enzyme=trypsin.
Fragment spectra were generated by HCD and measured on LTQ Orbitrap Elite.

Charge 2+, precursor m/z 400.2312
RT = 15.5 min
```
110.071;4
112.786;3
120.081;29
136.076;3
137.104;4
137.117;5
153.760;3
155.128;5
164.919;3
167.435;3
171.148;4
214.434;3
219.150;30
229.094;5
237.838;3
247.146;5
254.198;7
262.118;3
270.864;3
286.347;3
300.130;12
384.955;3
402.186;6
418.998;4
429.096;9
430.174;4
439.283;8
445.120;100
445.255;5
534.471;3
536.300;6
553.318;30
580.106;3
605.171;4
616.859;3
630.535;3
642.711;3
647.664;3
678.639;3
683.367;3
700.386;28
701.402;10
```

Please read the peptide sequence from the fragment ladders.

The precursor at m/z 400.2312 with charge 2+ has a neutral mass of 798.448 Da.

From a start of water plus a proton (19.018), the y ions read from the C-terminal end:
y1 155.128: +136.110 = K(+8.01)
y2 254.198: +99.070 = V
y? 439.283: +185.085 = a gap consistent with A + N, or G + Q
y? 553.318: +114.035 = N
y? 700.386: +147.068 = F
Going from the last y ion to the whole peptide (MH+): 99.07 = V

These steps get as far as VFN[gap 185.085]VK[+8.0142], leaving the gaps open.

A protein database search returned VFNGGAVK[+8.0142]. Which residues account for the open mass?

185.085: GGA, 185.080 by calculation
Whole peptide: calculated 798.448 Da, measured 798.448.

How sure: 99%
Peak labels:
| m/z | ion |
|---|---|
| 120.081 | imm(F) |
| 137.117 | y1-H2O |
| 155.128 | y1 |
| 219.150 | a2 |
| 229.094 | internal NGG |
| 247.146 | b2 |
| 254.198 | y2 |
| 300.130 | internal NGGA |
| 439.283 | y5 |
| 536.300 | y6-NH3 |
| 553.318 | y6 |
| 683.367 | y7-NH3 |
| 700.386 | y7 |